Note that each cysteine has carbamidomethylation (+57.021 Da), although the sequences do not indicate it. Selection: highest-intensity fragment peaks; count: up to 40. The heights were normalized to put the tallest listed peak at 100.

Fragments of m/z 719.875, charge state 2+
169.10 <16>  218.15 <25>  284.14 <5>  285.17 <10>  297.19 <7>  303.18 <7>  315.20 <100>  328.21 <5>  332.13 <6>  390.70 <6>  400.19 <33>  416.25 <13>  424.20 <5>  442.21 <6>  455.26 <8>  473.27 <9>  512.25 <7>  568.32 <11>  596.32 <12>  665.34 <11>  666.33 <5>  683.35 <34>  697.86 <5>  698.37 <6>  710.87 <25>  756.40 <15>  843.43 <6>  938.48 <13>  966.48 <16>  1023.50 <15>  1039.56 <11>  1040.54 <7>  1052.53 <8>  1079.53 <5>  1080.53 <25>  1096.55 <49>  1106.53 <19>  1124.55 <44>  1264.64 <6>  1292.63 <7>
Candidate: AGRDPVSPWGTPAK (prob. 99%)
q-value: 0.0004 | Residues whose order the peaks leave open: A1-R3, P5-V6
Peak identities: 169.10 [internal-PA] | 218.15 [y2] | 284.14 [internal-PW] | 285.17 [b3] | 297.19 [y3-H2O] | 315.20 [y3] | 390.70 [b8^2] | 400.19 [b4] | 416.25 [y4] | 442.21 [internal-PWGT] | 455.26 [y5-H2O] | 473.27 [y5] | 512.25 [b10^2] | 568.32 [a6] | 596.32 [b6] | 665.34 [b7-H2O] | 683.35 [b7] | 710.87 [p-H2O^2] | 756.40 [y7] | 843.43 [y8] | 938.48 [a9] | 966.48 [b9] | 1023.50 [b10] | 1039.56 [y10] | 1096.55 [a11] | 1106.53 [b11-H2O] | 1124.55 [b11] | 1264.64 [a13] | 1292.63 [b13]

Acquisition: Sampled organism(s): Cupriavidus metallidurans CH34. Experimental condition: medium: Tris-buffered mineral salt medium with sodium gluconate. Digestion: trypsin. Measured on Orbitrap Exploris 480 (HCD).